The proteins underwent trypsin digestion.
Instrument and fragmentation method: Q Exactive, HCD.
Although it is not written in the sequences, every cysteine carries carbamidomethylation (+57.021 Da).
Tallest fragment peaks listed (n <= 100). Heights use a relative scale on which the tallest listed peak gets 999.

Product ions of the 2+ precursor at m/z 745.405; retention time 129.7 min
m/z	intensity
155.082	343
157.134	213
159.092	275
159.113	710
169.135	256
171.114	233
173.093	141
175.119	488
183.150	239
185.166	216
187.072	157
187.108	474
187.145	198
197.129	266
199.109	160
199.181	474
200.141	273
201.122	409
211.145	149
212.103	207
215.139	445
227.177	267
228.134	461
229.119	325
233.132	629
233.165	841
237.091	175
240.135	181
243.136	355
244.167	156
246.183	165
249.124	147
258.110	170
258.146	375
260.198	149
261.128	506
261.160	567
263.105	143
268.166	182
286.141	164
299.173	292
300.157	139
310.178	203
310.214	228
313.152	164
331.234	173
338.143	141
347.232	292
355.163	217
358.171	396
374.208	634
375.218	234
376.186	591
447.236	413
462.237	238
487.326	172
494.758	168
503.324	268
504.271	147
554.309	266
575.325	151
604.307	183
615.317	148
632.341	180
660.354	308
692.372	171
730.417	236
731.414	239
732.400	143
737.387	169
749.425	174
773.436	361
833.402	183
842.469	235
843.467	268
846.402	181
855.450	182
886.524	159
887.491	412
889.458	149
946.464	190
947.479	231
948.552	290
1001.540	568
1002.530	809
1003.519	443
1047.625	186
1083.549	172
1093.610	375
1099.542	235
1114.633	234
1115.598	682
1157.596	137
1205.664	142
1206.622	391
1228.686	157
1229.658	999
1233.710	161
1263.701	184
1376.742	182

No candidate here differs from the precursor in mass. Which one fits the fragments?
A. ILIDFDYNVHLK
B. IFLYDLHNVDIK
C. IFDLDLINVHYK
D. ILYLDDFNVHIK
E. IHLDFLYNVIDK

IFDLDLINVHYK, listed as C. The counts of b and y ions that match are 4 for A, 6 for B, 12 for C, 4 for D and 4 for E.

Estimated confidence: very high, 99%
Fragment annotation: 233.165 a2, 261.160 b2, 310.178 y2, 358.171 b3-H2O, 376.186 b3, 447.236 y3, 604.307 b5, 660.354 y5, 773.436 y6, 886.524 y7, 1001.540 y8, 1114.633 y9, 1229.658 y10, 1376.742 y11